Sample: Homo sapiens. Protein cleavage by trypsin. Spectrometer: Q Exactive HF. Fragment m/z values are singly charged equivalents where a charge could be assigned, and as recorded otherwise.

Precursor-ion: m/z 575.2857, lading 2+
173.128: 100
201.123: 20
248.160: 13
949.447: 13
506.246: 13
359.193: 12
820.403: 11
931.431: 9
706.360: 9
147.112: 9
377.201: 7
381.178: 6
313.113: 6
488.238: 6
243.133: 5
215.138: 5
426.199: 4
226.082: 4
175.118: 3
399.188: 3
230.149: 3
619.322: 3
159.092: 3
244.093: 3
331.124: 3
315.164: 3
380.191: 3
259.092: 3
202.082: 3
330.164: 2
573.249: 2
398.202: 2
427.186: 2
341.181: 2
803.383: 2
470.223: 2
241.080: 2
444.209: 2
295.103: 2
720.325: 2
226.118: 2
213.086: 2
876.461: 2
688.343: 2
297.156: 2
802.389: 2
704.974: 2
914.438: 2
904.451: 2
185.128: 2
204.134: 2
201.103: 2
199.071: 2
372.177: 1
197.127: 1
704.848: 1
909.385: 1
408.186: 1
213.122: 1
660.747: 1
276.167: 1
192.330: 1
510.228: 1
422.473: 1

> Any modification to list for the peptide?
Modifications to report: none.

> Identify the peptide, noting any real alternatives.
SLENSLEETK
Estimated confidence: secure

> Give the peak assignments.
147.112 y1, 248.160 y2, 377.201 y3, 506.246 y4, 619.322 y5, 706.360 y6, 820.403 y7, 949.447 y8, 201.123 b2, 330.164 b3, 444.209 b4, 230.149 y2-H2O, 359.193 y3-H2O, 488.238 y4-H2O, 688.343 y6-H2O, 802.389 y7-H2O, 803.383 y7-NH3, 931.431 y8-H2O, 426.199 b4-H2O, 427.186 b4-NH3, 173.128 a2, 202.082 internal-NS, 215.138 internal-LE-CO, 226.082 internal-EN-H2O, 241.080 internal-EE-H2O, 243.133 internal-LE, 244.093 internal-EN, 259.092 internal-EE, 297.156 internal-NSL-H2O, 313.113 internal-ENS-H2O, 315.164 internal-NSL, 331.124 internal-ENS, 372.177 internal-LEE